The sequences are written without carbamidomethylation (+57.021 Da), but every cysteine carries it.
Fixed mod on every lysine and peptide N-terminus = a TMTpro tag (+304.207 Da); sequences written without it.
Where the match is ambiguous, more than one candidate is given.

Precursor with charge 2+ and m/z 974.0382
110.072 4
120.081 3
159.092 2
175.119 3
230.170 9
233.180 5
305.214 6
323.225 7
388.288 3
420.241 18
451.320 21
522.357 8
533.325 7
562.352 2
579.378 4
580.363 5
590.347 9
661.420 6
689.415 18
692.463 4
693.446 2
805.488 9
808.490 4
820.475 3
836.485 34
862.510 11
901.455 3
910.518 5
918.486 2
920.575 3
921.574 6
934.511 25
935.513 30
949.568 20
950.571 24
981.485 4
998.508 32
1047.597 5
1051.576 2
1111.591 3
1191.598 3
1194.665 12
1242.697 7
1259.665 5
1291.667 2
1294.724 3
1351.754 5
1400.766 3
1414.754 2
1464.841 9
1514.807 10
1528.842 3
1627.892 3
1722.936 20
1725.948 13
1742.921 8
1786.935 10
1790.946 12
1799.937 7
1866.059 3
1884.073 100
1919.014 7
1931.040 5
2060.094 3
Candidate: DLGVFIPPPLSQGM(+15.99)R (high, 99%)
Modifications: oxidation on M14; Elemental formula: C82[13C]7H144N20[15N]2O24S; Monoisotopic mass: 1946.0620 Da; Matched intensity: 39%; Cleavages seen: 8 of 14; Protein's organism: Python bivittatus
Annotation:
- imm. F, 120.08
- y1, 175.12
- cleaved tag, 305.21
- b1, 420.24
- b2, 533.33
- a3, 562.35
- b3, 590.35
- a4, 661.42
- b4, 689.42
- a5, 808.49
- b5, 836.49
- y8, 901.46
- a6, 921.57
- y9-CH4SO, 934.51
- b6, 949.57
- b6 isotope, 950.57
- y9-NH3, 981.49
- y9, 998.51
- y10-CH4SO, 1047.60
- y10, 1111.59
- y11-CH4SO, 1194.67
- y13, 1414.75

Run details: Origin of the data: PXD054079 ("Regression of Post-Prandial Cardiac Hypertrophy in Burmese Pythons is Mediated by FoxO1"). The sample was obtained from Python bivittatus. Experimental condition: material: heart ventricle tissue; mixed: pooled feeding timepoints (TMT multiplex). The digest was prepared with trypsin. Instrument: Q Exactive HF-X. Peaks come from MaxQuant's processed lists, in which most multiply charged fragments are given as 1+.